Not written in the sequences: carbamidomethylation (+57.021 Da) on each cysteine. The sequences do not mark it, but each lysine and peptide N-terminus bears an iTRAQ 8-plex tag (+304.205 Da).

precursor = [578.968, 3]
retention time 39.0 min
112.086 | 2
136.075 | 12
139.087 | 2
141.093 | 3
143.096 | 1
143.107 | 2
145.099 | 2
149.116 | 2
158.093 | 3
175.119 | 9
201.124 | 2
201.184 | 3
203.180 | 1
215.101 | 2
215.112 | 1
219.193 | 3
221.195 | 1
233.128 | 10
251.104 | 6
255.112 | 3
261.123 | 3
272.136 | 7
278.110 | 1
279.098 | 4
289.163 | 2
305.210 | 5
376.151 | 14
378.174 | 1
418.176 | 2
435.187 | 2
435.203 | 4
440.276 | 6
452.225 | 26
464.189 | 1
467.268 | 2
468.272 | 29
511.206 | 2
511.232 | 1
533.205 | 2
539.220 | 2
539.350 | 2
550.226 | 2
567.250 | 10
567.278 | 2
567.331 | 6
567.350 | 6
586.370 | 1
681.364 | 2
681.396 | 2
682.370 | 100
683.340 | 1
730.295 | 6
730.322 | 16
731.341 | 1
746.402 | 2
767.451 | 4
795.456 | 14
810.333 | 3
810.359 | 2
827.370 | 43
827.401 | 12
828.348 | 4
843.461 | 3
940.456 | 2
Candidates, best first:
  YVDILPYDYNR (secure)
Calculated mass: 1733.8931 Da; Backbone bonds with an ion: 10 of 10; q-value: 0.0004; Protein's organism: Felis catus; Precursor neutral mass: 1733.882 Da; Stretches of unproven order: none
Explained peaks:
682.370  b3
827.370  y6
468.272  b1
452.225  y3
730.322  y5
376.151  internal PYD
795.456  b4
136.075  imm. Y
233.128  internal PY-CO
567.250  y4
175.119  y1
272.136  y2-NH3
567.350  b2
440.276  a1
251.104  internal YD-CO
279.098  internal YD
435.203  y3-NH3
810.333  y6-NH3
158.093  y1-NH3
261.123  internal PY
289.163  y2
215.101  internal VD
112.086  imm. R-NH3
539.350  a2
550.226  y4-NH3
940.456  y7

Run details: Origin (species): Felis catus. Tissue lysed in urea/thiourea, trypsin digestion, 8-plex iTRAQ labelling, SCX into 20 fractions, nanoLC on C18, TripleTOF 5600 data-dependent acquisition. The sample: time: 7 days post-infection. Protease for the digest: trypsin. The instrument was TripleTOF 5600.